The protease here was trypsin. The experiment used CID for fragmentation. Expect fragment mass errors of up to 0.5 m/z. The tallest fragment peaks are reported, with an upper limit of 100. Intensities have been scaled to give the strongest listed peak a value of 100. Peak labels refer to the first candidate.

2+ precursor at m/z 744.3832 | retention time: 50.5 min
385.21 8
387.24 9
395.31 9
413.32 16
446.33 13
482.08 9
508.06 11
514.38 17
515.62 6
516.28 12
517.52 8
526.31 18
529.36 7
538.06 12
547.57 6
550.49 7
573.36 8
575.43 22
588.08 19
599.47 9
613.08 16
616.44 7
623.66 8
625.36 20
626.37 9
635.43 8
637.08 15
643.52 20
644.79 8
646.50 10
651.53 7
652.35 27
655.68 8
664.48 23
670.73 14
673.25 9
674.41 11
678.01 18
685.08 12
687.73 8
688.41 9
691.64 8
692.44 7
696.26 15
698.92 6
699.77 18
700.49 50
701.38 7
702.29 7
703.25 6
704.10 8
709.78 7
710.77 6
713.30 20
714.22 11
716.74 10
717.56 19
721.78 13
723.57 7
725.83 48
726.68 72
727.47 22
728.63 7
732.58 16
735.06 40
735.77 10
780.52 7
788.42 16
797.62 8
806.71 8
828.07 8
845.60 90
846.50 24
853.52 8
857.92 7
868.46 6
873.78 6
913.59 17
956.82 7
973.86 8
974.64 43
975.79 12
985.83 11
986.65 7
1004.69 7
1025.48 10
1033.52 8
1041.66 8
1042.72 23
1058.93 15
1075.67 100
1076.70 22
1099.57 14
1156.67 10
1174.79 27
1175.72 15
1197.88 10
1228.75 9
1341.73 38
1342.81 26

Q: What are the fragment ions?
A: {"y4": 446.33, "y5": 575.43, "y6": 674.41, "y7": 788.42, "y8": 845.60, "y9": 974.64, "y10": 1075.67, "y11": 1174.79, "y11(2+)": 588.08, "b4": 413.32, "b5": 514.38, "b6": 643.52, "b7": 700.49, "b9": 913.59, "b10": 1042.72, "b12": 1228.75, "b13": 1341.73, "b8-NH3": 797.62, "precursor-H2O(2+)": 735.06, "b7 isotope": 701.38, "y8 isotope": 846.50, "y9 isotope": 975.79, "y10 isotope": 1076.70, "y11 isotope": 1175.72, "b13 isotope": 1342.81}

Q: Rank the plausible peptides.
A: ALEVTEGNVEDAIK
Reliability: 99%